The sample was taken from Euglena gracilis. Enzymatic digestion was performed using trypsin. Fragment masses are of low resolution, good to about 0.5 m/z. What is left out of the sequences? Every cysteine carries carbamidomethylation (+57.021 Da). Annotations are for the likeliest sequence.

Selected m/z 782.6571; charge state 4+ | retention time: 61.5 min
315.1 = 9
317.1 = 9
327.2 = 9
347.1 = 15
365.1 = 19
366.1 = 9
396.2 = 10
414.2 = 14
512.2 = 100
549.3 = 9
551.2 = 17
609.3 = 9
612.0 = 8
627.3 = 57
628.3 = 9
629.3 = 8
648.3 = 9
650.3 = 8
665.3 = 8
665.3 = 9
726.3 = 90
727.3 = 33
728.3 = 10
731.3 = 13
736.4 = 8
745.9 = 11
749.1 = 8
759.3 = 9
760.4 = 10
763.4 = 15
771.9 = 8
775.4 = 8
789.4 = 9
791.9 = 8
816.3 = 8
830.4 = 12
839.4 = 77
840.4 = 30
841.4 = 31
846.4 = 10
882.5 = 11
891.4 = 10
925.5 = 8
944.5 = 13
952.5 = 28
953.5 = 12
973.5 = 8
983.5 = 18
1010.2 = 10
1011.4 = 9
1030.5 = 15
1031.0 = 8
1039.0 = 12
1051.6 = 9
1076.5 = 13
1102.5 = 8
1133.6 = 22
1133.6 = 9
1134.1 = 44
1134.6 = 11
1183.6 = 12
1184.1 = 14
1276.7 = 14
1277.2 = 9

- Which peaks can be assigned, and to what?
  512.2: y4+; 726.3: y6+; 839.4: y7+; 627.3: y5+; 1134.1: y19++; 727.3: y6+ M+1; 840.4: y7+ M+1; 952.5: y8+; 983.5: y16++; 763.4: b6+; 414.2: b4+; 1076.5: y18++; 1039.0: b17++; 953.5: y8+ M+1; 745.9: y12++; 396.2: b4-H2O+; 891.4: y14++; 789.4: y20+++; 609.3: y5-H2O+; 1051.6: y9+; 549.3: a5+; 628.3: y5+ M+1; 327.2: b3+

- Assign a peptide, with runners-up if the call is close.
  VLNSYWVNADAIYKYFEVILVDPMHK, secure, 99%

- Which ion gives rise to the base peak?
  The peak at m/z 512.2 is y4+: the last 4 residues (PMHK), charge 1+.